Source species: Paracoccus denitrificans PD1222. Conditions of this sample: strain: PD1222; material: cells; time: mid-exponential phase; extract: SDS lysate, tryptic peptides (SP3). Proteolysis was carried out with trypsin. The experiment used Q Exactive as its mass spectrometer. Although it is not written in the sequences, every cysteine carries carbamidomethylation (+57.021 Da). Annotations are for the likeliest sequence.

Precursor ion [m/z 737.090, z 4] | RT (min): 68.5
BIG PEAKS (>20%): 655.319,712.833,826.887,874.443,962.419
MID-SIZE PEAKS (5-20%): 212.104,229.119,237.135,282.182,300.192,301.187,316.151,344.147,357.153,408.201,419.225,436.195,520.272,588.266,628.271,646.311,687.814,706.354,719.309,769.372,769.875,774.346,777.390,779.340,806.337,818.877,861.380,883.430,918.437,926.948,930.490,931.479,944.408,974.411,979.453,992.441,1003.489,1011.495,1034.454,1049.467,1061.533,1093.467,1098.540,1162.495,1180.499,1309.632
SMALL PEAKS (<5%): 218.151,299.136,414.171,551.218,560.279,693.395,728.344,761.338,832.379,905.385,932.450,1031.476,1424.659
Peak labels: {"y2+ +AK": 218.151, "y5+ +GGS": 419.225, "y6+ +T": 520.272, "y7+ +W": 706.354, "y8+ +A": 777.390, "y9+ +P": 874.443, "y10+ +H": 1011.495, "y11+ +S": 1098.540, "y13+ +PN": 1309.632, "y13++": 655.319, "y14+ +D": 1424.659, "y14++": 712.833, "y15++ +I": 769.372, "y16++ +D": 826.887, "y17++ +L": 883.430, "y18++ +S": 926.948, "b5+": 560.279, "b8+ +EGD": 861.380, "b9+ +T": 962.419, "b10+ +M": 1093.467, "b11+ +S": 1180.499, "y13-H2O++": 646.311, "y18-NH3++": 918.437, "b3-H2O+": 357.153, "b7-H2O+": 728.344, "b9-H2O+": 944.408, "b11-H2O+": 1162.495, "internal PN": 212.104, "internal LD": 229.119, "internal PNS": 299.136, "internal SLD": 316.151, "internal DID": 344.147, "internal PNSH": 436.195, "y15++ iso1": 769.875}
Proposed sequence: STWGKEGDTMSLDIDPNSHPAWTGGSAK
Probability correct: 99%
Other candidates: none in contention
Elemental formula: C126H189N35O45S | Monoisotopic mass: 2944.3298 Da | Explained intensity: 74% | Bonds covered: 17 of 27 | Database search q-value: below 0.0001 | From protein: Large ribosomal subunit protein bL31 (rpmE, A1B8V7) | Residues: 26-53